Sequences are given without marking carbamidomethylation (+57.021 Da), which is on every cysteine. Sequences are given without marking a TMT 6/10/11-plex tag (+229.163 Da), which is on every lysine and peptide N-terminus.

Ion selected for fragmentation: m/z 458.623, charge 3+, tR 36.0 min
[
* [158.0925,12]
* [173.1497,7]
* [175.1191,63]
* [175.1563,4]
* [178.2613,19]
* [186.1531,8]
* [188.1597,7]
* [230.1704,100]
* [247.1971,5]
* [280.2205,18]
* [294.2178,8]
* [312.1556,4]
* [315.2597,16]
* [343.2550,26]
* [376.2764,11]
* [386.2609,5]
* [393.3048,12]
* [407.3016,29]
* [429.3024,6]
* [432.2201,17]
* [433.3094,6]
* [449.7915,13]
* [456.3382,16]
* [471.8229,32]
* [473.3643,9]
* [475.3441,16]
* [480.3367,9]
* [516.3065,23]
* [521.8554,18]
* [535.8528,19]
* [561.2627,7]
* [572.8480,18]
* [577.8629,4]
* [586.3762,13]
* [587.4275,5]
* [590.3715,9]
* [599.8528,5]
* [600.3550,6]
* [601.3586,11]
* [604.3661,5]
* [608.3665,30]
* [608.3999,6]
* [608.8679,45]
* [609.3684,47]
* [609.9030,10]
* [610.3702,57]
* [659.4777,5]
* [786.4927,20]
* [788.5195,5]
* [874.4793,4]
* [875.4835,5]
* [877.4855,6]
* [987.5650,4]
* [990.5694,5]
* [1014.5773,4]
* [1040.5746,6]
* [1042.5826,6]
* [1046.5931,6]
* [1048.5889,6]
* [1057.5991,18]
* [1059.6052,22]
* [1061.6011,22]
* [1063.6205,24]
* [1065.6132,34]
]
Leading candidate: ILKEQER, very high, 99%
Calculated monoisotopic mass: 1372.8444 Da | Intensity explained: 36% | Bond coverage: 6 of 6 | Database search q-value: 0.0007 | Observed mass: 1372.847 Da
Assignments:
[
* [158.0925,12] = y1-NH3
* [173.1497,7] = unknown
* [175.1191,63] = y1
* [175.1563,4] = unknown
* [178.2613,19] = unknown
* [186.1531,8] = unknown
* [188.1597,7] = unknown
* [230.1704,100] = intact tag
* [247.1971,5] = unknown
* [280.2205,18] = unknown
* [294.2178,8] = unknown
* [312.1556,4] = unknown
* [315.2597,16] = a1
* [343.2550,26] = b1
* [376.2764,11] = unknown
* [386.2609,5] = unknown
* [393.3048,12] = unknown
* [407.3016,29] = b3 2+
* [429.3024,6] = unknown
* [432.2201,17] = y3
* [433.3094,6] = unknown
* [449.7915,13] = unknown
* [456.3382,16] = b2
* [471.8229,32] = b4 2+
* [473.3643,9] = unknown
* [475.3441,16] = unknown
* [480.3367,9] = unknown
* [516.3065,23] = y6 2+
* [521.8554,18] = unknown
* [535.8528,19] = b5 2+
* [561.2627,7] = y4
* [572.8480,18] = unknown
* [577.8629,4] = unknown
* [586.3762,13] = unknown
* [587.4275,5] = unknown
* [590.3715,9] = unknown
* [599.8528,5] = unknown
* [600.3550,6] = unknown
* [601.3586,11] = unknown
* [604.3661,5] = unknown
* [608.3665,30] = unknown
* [608.3999,6] = unknown
* [608.8679,45] = unknown
* [609.3684,47] = unknown
* [609.9030,10] = unknown
* [610.3702,57] = unknown
* [659.4777,5] = unknown
* [786.4927,20] = unknown
* [788.5195,5] = unknown
* [874.4793,4] = unknown
* [875.4835,5] = unknown
* [877.4855,6] = unknown
* [987.5650,4] = unknown
* [990.5694,5] = unknown
* [1014.5773,4] = y6-NH3
* [1040.5746,6] = unknown
* [1042.5826,6] = unknown
* [1046.5931,6] = unknown
* [1048.5889,6] = unknown
* [1057.5991,18] = unknown
* [1059.6052,22] = unknown
* [1061.6011,22] = unknown
* [1063.6205,24] = unknown
* [1065.6132,34] = unknown
]

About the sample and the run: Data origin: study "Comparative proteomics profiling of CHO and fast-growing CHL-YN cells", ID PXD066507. The sample derives from Cricetulus griseus. Conditions of this sample: tmt channels: CHO-K1-IgG cells, CHL-YN-IgG cells, lung tissue (triplicates); fraction: 12. The peptides result from digestion with trypsin. The mass spectrometer used was Orbitrap Fusion Lumos, with HCD as the fragmentation method.